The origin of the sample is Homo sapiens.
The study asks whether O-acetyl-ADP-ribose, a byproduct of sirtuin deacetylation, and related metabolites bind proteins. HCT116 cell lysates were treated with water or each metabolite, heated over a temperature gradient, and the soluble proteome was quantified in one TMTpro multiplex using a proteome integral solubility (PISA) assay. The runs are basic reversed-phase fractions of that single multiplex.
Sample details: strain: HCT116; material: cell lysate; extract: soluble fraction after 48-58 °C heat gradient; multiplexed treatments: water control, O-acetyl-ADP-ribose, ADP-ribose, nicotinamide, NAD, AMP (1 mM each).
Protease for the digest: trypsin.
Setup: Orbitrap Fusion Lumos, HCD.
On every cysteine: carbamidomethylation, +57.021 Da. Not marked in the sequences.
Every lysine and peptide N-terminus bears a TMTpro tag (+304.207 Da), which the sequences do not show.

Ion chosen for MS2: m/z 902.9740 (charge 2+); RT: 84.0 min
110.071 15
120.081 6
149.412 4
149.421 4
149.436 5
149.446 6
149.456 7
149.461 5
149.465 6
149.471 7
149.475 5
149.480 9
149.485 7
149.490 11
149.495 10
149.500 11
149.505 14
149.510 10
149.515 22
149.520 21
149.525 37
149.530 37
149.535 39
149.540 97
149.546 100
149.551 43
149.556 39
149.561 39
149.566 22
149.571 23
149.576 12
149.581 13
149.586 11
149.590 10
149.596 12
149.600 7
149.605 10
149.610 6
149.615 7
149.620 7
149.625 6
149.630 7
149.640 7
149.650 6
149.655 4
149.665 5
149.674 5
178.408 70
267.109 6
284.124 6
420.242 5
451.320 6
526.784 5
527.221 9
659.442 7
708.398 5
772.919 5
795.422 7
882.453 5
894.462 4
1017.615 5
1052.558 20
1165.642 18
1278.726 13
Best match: DFIDSLGLLHEQN (good)
Backbone bonds with an ion: 8 of 12; From protein: Eukaryotic translation initiation factor 3 subunit M (EIF3M, Q7L2H7); Order taken from the database: F2-D4, L6-G7, Q12-N13
Fragment annotation: 1052.56 (b7), 1165.64 (b8), 110.07 (imm(H)), 1278.73 (b9), 527.22 (y4), 795.42 (b4), 120.08 (imm(F)), 708.40 (b10++), 772.92 (b11++), 420.24 (b1), 882.45 (b5), 894.46 (p-NH3++)